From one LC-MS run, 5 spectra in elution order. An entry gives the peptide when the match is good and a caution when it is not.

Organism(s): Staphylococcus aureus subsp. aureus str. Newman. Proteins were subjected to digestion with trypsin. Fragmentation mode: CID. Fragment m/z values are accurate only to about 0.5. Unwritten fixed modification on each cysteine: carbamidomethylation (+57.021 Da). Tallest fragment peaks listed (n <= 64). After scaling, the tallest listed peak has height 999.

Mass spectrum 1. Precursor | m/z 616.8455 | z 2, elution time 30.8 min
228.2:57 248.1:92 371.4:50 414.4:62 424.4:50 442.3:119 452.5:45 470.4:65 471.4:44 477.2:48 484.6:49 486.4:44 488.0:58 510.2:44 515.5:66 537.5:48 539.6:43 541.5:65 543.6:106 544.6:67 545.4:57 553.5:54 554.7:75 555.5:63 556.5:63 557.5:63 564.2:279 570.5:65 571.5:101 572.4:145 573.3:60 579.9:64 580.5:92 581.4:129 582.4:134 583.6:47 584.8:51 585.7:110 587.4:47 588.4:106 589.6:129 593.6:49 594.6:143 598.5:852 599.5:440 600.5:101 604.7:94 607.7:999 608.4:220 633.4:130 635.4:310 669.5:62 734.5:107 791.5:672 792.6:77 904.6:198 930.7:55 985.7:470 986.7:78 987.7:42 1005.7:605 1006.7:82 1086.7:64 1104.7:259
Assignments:
- y2 +TK, 248.1
- y4 +ND, 477.2
- y6 +AS, 635.4
- y7 +V, 734.5
- y8 +G, 791.5
- y9 +I, 904.6
- y10 +T, 1005.7
- y11 +V, 1104.7
- b2 +KV, 228.2
- b4 +TI, 442.3
- b6 +GV, 598.5
- b7 +A, 669.5
- b10 +SND, 985.7
- b4-H2O, 424.4
- b6-H2O, 580.5
- b6-NH3, 581.4
- a4, 414.4
- a6, 570.5
- prec-H2O^2, 607.7
- b6 13C, 599.5
- y8 13C, 792.6
- b10 13C, 986.7
- y10 13C, 1006.7
Proposed sequence: KVTIGVASNDTK 0.99
Formula: C52H93N15O19; Matched intensity: 64%; Taxon: Staphylococcus aureus

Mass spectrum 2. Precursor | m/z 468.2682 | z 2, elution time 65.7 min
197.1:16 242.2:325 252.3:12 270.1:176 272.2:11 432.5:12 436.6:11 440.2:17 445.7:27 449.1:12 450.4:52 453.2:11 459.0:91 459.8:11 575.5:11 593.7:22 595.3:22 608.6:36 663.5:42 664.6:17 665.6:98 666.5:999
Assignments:
- y5, 595.3
- y6 +A, 666.5
- b3 +VGI, 270.1
- a3, 242.2
- prec-H2O^2, 459.0
Proposed sequence: VGIALYGSR 0.55

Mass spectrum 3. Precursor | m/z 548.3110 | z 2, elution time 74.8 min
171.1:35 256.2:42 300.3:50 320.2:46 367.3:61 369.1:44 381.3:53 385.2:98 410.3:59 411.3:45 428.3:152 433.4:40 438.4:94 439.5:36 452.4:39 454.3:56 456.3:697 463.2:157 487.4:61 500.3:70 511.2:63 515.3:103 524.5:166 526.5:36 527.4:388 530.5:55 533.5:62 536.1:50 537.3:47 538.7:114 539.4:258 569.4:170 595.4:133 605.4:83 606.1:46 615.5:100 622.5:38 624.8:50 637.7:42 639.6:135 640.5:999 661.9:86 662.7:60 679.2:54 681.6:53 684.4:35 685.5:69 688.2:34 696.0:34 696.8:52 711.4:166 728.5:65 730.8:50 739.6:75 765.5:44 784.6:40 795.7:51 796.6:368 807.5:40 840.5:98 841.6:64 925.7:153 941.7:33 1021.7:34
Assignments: no ion series assigned
Proposed sequence: unassigned

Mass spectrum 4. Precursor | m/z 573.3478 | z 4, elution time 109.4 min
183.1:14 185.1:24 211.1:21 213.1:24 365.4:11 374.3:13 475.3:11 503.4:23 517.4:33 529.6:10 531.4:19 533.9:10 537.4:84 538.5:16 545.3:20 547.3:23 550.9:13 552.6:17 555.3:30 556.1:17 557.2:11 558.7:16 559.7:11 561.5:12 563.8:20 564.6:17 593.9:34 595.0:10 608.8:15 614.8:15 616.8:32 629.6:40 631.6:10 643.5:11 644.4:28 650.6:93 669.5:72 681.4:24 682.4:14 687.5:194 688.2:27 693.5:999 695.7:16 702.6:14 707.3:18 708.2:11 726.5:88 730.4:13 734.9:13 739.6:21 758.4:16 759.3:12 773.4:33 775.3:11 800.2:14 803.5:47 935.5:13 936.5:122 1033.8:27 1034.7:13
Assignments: no ion series assigned
Proposed sequence: no confident match

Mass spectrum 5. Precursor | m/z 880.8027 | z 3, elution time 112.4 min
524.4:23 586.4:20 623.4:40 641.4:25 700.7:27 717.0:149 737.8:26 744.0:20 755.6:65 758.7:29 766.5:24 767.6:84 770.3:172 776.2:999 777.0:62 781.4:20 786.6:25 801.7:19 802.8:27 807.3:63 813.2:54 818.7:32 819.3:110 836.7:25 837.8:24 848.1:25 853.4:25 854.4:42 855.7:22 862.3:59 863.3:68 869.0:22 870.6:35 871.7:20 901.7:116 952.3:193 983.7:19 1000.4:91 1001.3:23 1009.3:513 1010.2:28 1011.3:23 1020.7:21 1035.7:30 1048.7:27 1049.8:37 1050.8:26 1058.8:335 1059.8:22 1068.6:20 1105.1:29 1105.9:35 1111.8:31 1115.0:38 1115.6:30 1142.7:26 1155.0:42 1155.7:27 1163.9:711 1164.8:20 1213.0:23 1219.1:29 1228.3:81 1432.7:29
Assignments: no ion series assigned
Proposed sequence: none found